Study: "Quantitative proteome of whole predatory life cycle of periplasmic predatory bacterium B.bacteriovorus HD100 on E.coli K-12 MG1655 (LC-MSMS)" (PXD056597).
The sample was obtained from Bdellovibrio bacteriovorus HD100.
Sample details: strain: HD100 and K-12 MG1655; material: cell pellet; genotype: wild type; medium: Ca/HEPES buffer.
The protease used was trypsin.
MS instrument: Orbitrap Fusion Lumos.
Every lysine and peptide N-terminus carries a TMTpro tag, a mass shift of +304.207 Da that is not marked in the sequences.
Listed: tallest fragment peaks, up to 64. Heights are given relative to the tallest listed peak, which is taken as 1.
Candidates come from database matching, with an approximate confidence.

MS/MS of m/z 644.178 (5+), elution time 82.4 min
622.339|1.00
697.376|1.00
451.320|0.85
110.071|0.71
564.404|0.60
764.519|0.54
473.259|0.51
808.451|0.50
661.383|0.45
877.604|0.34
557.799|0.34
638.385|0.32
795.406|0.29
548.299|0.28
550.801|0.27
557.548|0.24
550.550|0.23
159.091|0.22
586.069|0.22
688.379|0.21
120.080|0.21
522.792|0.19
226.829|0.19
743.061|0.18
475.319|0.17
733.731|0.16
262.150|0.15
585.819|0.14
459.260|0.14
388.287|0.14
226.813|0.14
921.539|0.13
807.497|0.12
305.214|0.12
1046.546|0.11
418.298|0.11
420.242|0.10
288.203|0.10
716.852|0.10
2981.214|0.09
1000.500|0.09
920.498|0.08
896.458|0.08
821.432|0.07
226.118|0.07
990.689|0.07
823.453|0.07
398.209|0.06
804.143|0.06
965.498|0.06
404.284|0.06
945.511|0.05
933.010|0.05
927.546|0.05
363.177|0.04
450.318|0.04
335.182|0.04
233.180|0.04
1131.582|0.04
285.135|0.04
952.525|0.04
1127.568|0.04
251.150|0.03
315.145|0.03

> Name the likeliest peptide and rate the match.
DQIFHVGSDEKPQHLLSLLK (almost certain)

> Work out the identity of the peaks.
110.071 [H immonium], 120.080 [F immonium], 226.118 [internal PQ], 251.150 [internal HL], 285.135 [internal FH], 305.214 [whole tag], 363.177 [internal PQH], 420.242 [b1], 451.320 [y1], 473.259 [b5^2+], 522.792 [b6^2+], 548.299 [b2], 564.404 [y2], 585.819 [b8-H2O^2+], 622.339 [b11^3+], 661.383 [b3], 697.376 [b13^3+], 716.852 [b10^2+], 743.061 [b14^3+], 764.519 [y4], 808.451 [b4], 877.604 [y5], 933.010 [b11^2+], 945.511 [b5], 990.689 [y6]